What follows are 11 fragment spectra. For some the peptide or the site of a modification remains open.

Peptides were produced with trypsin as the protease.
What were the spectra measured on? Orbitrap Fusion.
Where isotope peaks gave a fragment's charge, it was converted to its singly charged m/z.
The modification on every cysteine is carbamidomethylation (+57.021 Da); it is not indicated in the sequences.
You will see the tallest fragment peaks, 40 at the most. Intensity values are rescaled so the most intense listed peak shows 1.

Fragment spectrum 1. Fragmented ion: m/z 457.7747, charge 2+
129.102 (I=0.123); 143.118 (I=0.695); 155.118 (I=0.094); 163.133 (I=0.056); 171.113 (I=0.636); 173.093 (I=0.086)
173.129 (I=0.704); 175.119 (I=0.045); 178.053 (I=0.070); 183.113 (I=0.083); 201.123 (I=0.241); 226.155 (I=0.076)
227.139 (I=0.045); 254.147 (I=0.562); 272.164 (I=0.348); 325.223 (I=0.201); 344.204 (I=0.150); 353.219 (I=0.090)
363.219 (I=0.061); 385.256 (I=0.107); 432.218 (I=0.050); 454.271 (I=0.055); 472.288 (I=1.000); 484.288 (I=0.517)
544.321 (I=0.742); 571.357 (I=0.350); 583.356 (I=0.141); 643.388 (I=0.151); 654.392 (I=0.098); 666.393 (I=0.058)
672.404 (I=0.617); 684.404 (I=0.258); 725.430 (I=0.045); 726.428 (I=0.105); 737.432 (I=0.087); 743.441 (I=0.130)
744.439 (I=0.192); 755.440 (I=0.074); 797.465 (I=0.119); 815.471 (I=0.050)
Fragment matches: y1 +R (175.12), y5 (544.32), y6 +V (643.39), y7 +T (744.44), y8 +A (815.47), b2 +VA (171.11), b3 +T (272.16), y7-H2O (726.43), y8-H2O (797.47), b3-H2O (254.15), b4-H2O (353.22), a2 (143.12), int(AT) (173.09), int(TV-CO) (173.13), int(TV-H2O) (183.11), int(TV) (201.12)
Potential peptides:
#1 VATVVQAAR (tentative)
#2 VAVTVQAAR (doubtful)
Two adjacent residues could be the other way round.
Measured neutral mass: 913.535 Da

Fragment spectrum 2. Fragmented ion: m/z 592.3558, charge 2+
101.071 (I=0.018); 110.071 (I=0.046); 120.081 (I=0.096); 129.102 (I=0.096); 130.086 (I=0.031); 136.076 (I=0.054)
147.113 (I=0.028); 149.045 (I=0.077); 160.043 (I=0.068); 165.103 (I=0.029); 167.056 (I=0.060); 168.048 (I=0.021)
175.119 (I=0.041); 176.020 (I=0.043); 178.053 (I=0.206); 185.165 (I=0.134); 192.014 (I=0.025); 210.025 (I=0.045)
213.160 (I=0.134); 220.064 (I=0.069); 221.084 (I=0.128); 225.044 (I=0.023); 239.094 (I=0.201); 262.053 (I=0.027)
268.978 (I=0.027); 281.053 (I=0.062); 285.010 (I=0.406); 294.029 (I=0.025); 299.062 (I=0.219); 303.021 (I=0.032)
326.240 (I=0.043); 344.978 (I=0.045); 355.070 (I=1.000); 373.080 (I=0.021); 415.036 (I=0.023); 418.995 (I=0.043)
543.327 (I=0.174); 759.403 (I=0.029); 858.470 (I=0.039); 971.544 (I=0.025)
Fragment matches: y1 +R (175.12), y5 (543.33), y7 +TD (759.40), y8 +V (858.47), y9 +I (971.54), b2 +VL (213.16), b3 +I (326.24), a2 (185.17)
Potential peptides:
#1 VLIVTDPGITR (fairly confident)
Molecular formula: C53H94N14O16; Measured neutral mass: 1182.697 Da

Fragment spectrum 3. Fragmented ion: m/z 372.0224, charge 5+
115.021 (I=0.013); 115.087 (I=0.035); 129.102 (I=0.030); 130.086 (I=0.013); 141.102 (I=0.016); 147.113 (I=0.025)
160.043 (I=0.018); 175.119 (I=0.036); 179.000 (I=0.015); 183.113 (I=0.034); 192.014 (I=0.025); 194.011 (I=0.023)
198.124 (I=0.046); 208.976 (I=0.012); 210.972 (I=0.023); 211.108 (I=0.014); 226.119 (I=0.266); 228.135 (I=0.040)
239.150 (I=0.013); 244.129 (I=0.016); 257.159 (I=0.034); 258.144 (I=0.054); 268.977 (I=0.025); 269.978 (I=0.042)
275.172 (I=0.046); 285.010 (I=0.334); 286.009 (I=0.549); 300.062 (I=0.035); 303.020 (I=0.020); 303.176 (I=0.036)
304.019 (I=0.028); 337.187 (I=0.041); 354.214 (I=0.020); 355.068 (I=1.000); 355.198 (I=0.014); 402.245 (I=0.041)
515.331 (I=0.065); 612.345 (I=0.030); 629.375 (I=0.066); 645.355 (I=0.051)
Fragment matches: none made
Potential peptides: not identified
Measured neutral mass: 1855.076 Da

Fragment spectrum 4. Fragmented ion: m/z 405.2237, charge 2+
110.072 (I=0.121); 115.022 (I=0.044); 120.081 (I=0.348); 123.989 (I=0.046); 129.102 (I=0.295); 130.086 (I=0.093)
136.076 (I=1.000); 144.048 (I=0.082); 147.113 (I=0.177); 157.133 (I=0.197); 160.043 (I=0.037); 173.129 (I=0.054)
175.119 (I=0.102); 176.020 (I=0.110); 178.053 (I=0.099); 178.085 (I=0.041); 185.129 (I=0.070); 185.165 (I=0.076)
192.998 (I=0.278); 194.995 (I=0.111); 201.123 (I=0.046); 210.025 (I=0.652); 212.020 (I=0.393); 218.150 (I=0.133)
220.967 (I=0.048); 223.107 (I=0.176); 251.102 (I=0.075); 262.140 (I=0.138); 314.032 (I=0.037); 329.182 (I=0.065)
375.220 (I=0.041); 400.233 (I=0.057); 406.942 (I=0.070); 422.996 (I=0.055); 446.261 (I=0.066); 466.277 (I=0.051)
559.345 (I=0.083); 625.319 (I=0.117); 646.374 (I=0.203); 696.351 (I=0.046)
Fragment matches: y1 +K (147.11), y2 +A (218.15), y4 +VE (446.26), y5 +L (559.35), y6 +S (646.37), b2 +YS (251.10), y1-H2O (129.10), y1-NH3 (130.09), y2-NH3 (201.12), y3-H2O (329.18), a2 (223.11), Imm-Y (136.08)
Potential peptides:
#1 YSLVEAK (fairly confident)
Molecular formula: C37H60N8O12; Organism: Homo sapiens; Measured neutral mass: 808.433 Da

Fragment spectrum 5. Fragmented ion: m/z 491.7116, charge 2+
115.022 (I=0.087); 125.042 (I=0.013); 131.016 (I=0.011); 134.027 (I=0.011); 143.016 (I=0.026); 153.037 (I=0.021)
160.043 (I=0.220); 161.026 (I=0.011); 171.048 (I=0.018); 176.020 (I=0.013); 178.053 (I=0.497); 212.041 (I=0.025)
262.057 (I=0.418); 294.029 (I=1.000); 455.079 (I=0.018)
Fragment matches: none made
Potential peptides: none found
Measured neutral mass: 981.409 Da

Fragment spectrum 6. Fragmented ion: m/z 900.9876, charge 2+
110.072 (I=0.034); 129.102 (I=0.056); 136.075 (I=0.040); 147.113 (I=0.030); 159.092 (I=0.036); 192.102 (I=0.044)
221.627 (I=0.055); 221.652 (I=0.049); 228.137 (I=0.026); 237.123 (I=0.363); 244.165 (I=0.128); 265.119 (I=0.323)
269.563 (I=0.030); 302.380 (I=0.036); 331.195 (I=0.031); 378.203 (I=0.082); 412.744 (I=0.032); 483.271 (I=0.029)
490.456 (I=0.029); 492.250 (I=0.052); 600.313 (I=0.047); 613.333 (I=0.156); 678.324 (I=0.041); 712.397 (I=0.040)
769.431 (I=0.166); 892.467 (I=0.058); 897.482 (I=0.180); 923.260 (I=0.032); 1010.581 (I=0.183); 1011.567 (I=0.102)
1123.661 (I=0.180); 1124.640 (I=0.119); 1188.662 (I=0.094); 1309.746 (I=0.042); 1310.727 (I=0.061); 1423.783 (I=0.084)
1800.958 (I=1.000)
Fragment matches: none made
Potential peptides: unknown
Measured neutral mass: 1799.961 Da

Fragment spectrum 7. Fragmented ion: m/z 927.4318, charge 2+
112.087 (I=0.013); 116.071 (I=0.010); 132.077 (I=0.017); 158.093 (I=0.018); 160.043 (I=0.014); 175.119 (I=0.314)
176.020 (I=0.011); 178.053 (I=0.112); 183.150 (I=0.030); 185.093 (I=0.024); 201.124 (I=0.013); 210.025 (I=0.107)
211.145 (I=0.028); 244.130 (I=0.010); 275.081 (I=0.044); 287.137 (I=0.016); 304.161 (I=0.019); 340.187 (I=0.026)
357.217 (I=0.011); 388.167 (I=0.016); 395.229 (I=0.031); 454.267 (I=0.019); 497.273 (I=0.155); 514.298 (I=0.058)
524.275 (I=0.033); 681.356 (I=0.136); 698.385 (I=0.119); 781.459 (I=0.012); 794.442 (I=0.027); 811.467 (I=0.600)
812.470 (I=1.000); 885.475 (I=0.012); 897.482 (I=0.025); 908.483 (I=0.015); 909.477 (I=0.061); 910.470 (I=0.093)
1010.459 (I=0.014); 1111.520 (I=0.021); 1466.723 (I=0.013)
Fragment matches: none made
Potential peptides: no confident match
Measured neutral mass: 1852.849 Da

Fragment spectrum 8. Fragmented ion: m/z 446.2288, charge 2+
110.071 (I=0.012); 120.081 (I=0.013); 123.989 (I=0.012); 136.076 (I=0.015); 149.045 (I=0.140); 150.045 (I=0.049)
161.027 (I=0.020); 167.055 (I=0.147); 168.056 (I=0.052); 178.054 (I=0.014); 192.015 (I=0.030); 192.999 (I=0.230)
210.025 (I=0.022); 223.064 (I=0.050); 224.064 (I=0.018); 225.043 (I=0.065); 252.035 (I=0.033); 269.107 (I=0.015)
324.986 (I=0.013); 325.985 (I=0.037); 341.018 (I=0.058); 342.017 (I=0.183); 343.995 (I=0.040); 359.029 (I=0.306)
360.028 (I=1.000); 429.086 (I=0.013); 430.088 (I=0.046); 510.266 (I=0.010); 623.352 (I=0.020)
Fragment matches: y4 (510.27), y5 +L (623.35), b2 +HM (269.11), Imm-H (110.07), Imm-Y (136.08)
Potential peptides:
#1 HMLYTAR (tentative)
Measured neutral mass: 890.443 Da

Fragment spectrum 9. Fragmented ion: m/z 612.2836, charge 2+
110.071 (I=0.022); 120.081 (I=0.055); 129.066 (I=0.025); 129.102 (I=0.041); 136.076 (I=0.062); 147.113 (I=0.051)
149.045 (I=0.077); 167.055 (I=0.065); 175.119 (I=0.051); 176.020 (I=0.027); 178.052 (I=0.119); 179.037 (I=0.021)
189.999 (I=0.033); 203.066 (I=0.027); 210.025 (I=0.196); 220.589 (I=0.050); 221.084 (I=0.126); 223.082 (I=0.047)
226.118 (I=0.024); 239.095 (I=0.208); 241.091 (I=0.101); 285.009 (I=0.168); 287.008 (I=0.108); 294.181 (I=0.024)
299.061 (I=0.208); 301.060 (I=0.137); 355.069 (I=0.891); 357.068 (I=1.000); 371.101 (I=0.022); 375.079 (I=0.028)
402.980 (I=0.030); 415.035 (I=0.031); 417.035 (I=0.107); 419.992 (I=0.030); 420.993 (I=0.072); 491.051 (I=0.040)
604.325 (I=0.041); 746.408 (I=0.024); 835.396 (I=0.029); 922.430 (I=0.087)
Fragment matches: none made
Potential peptides: no confident match
Measured neutral mass: 1222.553 Da

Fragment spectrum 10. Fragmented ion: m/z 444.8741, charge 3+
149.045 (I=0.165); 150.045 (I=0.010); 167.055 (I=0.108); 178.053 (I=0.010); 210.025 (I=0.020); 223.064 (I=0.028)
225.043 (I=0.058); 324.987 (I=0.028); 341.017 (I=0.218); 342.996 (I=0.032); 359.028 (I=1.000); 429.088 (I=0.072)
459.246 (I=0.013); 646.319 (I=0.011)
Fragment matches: y3 +FHR (459.25)
Potential peptides:
#1 SGHYDNTVFHR (tentative)
Measured neutral mass: 1331.600 Da

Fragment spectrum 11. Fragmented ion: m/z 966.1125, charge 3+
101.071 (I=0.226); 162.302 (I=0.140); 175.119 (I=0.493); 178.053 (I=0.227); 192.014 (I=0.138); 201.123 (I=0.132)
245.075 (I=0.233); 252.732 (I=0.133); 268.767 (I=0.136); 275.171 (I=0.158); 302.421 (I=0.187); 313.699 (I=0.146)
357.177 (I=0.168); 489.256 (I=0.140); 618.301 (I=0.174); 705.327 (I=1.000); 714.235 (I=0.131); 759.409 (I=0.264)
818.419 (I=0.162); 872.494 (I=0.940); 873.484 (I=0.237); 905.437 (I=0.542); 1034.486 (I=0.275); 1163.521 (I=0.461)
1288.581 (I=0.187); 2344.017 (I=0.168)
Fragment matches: none made
Potential peptides: no reliable match
Measured neutral mass: 2895.316 Da